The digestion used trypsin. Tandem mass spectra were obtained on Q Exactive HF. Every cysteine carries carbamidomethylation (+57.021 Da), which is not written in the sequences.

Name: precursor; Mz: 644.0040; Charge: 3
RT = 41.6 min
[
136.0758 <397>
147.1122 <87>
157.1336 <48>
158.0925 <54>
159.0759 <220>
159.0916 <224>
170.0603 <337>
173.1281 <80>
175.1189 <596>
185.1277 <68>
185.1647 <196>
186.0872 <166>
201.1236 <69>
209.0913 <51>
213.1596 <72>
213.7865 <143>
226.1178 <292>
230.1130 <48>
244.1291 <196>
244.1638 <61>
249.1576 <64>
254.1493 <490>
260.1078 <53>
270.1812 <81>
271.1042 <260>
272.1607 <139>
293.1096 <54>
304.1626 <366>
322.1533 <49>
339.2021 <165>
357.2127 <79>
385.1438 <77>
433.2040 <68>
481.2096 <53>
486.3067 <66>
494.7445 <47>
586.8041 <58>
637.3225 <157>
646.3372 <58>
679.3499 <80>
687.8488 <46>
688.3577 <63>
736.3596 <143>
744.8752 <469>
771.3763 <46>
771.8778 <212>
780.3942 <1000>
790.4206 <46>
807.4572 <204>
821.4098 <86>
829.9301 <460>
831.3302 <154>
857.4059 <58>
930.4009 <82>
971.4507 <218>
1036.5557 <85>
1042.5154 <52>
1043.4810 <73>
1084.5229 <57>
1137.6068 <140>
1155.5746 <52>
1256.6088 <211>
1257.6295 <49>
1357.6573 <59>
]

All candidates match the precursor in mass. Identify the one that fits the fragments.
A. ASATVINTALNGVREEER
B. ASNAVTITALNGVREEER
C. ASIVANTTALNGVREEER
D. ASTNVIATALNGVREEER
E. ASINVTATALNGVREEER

It's C: ASIVANTTALNGVREEER. In terms of matched b and y ions, the counts are 8 for A, 7 for B, 12 for C, 7 for D and 9 for E.

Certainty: 99%
Assigned peaks:
y14^2: 780.3942
y1: 175.1189
b3-H2O: 254.1493
y13^2: 744.8752
y15^2: 829.9301
y2: 304.1626
b2: 159.0759
y8-NH3: 971.4507
y14-NH3^2: 771.8778
y11-NH3: 1256.6088
int IV-CO: 185.1647
int AN: 186.0872
y11^2: 637.3225
y13-NH3^2: 736.3596
b3: 272.1607
y15-NH3^2: 821.4098
int SI-CO: 173.1281
int IV: 213.1596
int SI: 201.1236
y3: 433.2040
int AL: 185.1277
a3: 244.1638
y12-NH3: 1357.6573
y10^2: 586.8041
y7-NH3: 857.4059
y1-NH3: 158.0925
y10-NH3: 1155.5746
int AL-CO: 157.1336
y8^2: 494.7445
y12^2: 687.8488
y14-H2O^2: 771.3763